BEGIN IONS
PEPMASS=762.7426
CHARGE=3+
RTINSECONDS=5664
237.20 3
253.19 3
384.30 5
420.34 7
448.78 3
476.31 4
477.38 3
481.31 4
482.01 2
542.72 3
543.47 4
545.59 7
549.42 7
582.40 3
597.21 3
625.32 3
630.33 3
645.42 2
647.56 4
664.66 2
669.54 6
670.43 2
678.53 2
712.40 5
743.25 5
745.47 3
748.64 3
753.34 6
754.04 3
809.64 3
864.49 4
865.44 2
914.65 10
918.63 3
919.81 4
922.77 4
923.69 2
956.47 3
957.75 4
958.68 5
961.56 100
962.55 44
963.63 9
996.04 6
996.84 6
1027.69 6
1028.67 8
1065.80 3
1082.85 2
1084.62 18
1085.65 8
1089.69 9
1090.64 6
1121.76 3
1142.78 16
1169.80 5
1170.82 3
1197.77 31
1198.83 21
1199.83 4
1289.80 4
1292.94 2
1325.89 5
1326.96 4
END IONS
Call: (+26)-IRFPETSGIGIKPVSEEGTSR, 0.80 / anything else, 0.20
Explained peaks: 420.34 (y4+), 549.42 (y5+), 864.49 (y8+), 961.56 (y9+), 481.31 (y9++), 1089.69 (y10+), 545.59 (y10++), 809.64 (y16++), 922.77 (y18++), 996.04 (y19++), 669.54 (b5+), 914.65 (b8+), 1027.69 (b9+), 1084.62 (b10+), 1197.77 (b11+), 1325.89 (b12+), 670.43 (b5+ M+1), 865.44 (y8+ M+1), 962.55 (y9+ M+1), 1085.65 (b10+ M+1), 1090.64 (y10+ M+1), 1198.83 (b11+ M+1), 1326.96 (b12+ M+1)

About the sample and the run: Sample organism: Bacillus subtilis subsp. subtilis str. 168. Sample details: strain: 168 trp+; material: cells; extract: trypsin digest; method: LTQ Orbitrap Elite, CID. For digestion, trypsin was used. Fragmentation by CID. The fragment scans are low resolution (about ±0.5 m/z).